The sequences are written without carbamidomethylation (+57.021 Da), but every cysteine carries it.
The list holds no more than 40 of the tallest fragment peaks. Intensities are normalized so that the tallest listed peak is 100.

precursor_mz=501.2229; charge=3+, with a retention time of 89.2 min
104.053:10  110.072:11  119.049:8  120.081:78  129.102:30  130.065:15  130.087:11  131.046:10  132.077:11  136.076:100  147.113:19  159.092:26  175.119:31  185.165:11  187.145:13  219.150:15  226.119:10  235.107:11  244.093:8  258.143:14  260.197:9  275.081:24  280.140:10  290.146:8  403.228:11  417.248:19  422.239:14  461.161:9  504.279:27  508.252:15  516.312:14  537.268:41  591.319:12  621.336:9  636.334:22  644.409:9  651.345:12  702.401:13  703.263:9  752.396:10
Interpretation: NCWQNYVDFQK
Match confidence: secure
Mods: only the fixed ones; Elemental formula: C67H92N18O20S; Calculated monoisotopic mass: 1500.6456 Da; Precursor error: +0.8 ppm; Share of listed intensity explained: 54%; Backbone bonds with an ion: 7 of 10; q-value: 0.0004; Taxon: Nematostella vectensis; Measured neutral mass: 1500.647 Da; Residues the ladder does not order: N1-C2, Q4-N5, F9-Q10
Peaks accounted for:
104.053:10 [none]  110.072:11 [none]  119.049:8 [none]  120.081:78 [F immonium]  129.102:30 [y(1)-H2O]  130.065:15 [none]  130.087:11 [y(1)-NH3]  131.046:10 [none]  132.077:11 [none]  136.076:100 [Y immonium]  147.113:19 [y(1)]  159.092:26 [W immonium]  175.119:31 [none]  185.165:11 [none]  187.145:13 [none]  219.150:15 [none]  226.119:10 [none]  235.107:11 [none]  244.093:8 [none]  258.143:14 [y(2)-NH3]  260.197:9 [none]  275.081:24 [b(2)]  280.140:10 [none]  290.146:8 [none]  403.228:11 [none]  417.248:19 [none]  422.239:14 [y(3)]  461.161:9 [b(3)]  504.279:27 [none]  508.252:15 [none]  516.312:14 [none]  537.268:41 [y(4)]  591.319:12 [none]  621.336:9 [none]  636.334:22 [y(5)]  644.409:9 [none]  651.345:12 [none]  702.401:13 [none]  703.263:9 [b(5)]  752.396:10 [none]

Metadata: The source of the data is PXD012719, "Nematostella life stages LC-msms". Source species: Nematostella vectensis. The protein sample was treated with trypsin for digestion. Spectra were recorded on Q Exactive using HCD fragmentation.